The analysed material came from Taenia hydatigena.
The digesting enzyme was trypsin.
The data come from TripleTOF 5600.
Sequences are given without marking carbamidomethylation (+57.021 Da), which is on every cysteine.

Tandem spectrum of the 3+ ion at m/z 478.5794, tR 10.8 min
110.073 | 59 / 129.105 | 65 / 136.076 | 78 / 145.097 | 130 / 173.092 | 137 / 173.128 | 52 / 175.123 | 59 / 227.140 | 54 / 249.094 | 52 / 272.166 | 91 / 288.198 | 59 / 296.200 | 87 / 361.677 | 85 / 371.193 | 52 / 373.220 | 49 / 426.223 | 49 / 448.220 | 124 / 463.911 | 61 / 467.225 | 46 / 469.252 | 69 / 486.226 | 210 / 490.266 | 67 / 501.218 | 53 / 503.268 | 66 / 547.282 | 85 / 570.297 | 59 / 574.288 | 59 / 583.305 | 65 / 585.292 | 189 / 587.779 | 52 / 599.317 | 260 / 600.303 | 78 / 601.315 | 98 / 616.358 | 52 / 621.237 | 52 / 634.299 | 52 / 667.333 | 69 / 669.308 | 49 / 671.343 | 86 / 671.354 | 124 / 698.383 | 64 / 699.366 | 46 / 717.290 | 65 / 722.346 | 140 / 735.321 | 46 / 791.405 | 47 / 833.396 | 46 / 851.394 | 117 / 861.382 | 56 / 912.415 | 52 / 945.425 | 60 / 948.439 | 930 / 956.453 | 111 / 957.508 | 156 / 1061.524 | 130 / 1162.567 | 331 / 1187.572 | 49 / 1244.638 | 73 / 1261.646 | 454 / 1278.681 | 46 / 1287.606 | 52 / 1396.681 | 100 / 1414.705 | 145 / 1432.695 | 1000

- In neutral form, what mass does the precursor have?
  1432.716 Da, the result of (m/z minus 1.00728) times 3.

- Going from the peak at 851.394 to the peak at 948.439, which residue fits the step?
  It works out to 97.045, which fits proline (P) (residue mass 97.053).

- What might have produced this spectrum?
  TAVTIPEHHWSR (high)

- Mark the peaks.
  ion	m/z
H immonium	110.07
a2	145.10
b2	173.09
b3	272.17
y5^2	361.68
int. PEHH	501.22
y4	585.29
y5	722.35
y6-18	833.40
y6	851.39
y7	948.44
y8	1061.52
y9	1162.57
y10-17	1244.64
y10	1261.65

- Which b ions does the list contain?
  b2 and b3.

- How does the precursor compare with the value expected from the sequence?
  The error is -3.3 ppm, given a calculated m/z of 478.5810.